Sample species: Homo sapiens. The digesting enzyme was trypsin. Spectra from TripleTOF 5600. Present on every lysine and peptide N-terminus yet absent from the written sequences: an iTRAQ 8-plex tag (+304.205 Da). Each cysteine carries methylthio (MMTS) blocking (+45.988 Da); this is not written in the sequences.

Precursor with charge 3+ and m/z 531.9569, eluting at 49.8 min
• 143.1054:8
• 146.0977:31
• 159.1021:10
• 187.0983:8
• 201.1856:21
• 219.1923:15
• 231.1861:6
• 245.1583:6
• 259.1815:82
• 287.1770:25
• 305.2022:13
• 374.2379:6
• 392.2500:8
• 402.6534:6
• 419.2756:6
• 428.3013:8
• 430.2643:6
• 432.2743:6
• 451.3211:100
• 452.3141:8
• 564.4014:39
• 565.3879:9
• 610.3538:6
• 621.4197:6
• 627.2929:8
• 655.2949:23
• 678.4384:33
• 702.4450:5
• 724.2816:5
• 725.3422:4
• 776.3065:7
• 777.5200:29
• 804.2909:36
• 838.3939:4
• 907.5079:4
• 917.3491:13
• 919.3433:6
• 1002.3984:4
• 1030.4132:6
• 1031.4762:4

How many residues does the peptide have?
8 residues long.

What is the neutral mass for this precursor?
1592.849 Da, found by subtracting 1.00728 from the m/z and multiplying the difference by 3.

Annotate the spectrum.
451.3211: y1
564.4014: y2
392.2500: b1
655.2949: b3
804.2909: b4
917.3491: b5
627.2929: a3

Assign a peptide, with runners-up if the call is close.
SCNCLLLK 90%

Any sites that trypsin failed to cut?
No, none.